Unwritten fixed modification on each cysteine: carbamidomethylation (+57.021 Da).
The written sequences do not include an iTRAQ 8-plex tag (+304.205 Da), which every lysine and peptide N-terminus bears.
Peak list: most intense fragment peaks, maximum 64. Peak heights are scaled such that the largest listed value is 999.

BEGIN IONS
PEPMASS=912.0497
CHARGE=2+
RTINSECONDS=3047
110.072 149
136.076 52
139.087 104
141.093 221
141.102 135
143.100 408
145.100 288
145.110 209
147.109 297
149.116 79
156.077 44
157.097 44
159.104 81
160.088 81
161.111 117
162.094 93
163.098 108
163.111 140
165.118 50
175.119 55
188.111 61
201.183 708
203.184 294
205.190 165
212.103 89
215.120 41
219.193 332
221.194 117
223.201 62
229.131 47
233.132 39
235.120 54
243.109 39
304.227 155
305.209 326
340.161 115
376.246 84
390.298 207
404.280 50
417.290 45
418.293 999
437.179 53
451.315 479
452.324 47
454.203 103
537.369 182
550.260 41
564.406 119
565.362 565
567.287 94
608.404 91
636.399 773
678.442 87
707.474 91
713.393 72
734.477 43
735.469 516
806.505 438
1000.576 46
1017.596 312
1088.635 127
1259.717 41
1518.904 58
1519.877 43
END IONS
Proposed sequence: LFAVAPNQNLK
ID confidence: 0.99
Elemental formula: C70[13C]14H139N21[15N]2O21
Mass error: -4.3 ppm
Bonds covered: 9 of 10
Taxon: Homo sapiens
Neutral mass: 1822.085 Da
Fragment matches: 212.103: int(PN); 243.109: int(NQ); 305.209: intact tag; 340.161: int(PNQ); 390.298: a1; 418.293: b1; 451.315: y1; 454.203: int(PNQN); 537.369: a2; 564.406: y2; 565.362: b2; 567.287: int(PNQNL); 608.404: a3; 636.399: b3; 678.442: y3; 707.474: a4; 735.469: b4; 806.505: b5; 1000.576: b7-NH3; 1017.596: b7; 1088.635: y7

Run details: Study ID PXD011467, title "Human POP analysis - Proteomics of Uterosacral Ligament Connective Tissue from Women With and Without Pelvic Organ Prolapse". The sample derives from Homo sapiens. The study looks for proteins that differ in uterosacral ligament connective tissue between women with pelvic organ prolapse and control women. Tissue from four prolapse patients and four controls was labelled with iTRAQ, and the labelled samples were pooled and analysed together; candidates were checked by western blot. Tissue ground in liquid nitrogen, extracted in SDS/DTT/Tris buffer at 95 °C with sonication, tryptic digestion, iTRAQ labelling, LC-MS/MS on a Q Exactive. Sample conditions: material: uterosacral ligament connective tissue. The peptides result from digestion with trypsin. Measured on Q Exactive.